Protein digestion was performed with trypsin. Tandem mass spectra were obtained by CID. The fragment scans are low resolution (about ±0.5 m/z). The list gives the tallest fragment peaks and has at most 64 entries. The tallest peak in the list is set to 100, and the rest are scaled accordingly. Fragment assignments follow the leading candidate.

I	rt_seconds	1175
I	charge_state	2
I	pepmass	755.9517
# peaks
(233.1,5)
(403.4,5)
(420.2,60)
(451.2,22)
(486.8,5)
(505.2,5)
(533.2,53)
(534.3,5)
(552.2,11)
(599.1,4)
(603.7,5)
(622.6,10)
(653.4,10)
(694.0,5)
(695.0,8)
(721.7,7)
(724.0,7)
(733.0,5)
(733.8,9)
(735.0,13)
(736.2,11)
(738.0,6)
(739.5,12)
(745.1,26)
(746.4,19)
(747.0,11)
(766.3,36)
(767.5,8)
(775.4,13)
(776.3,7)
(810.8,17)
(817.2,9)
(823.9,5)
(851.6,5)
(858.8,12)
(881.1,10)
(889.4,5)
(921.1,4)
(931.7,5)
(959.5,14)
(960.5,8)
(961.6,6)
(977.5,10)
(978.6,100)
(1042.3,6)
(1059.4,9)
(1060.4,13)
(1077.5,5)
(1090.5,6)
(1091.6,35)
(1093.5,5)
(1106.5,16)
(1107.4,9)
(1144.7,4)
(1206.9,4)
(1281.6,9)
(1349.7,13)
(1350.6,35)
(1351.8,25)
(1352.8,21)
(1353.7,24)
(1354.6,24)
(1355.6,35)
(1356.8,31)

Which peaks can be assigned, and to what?
y1 +K[iTRAQ8plex] at 451.2; y2 +T at 552.2; y3 +T at 653.4; y4 +L at 766.3; y6 +PD at 978.6; y7 +I at 1091.6; b1 +[iTRAQ8plex]-D at 420.2; b2 +I at 533.2; b4 +PD at 745.1; b6 +LT at 959.5; b7 +T at 1060.4; a2 at 505.2; precursor-H2O 2+ at 747.0; y4 M+1 at 767.5; b6 M+1 at 960.5

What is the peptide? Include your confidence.
[iTRAQ8plex]-DIPDLTTK[iTRAQ8plex] (prob. 0.99)

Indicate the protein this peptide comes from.
Mitochondrial hydrolase YKR070W (YKR070W, P36151), residues 146 to 153.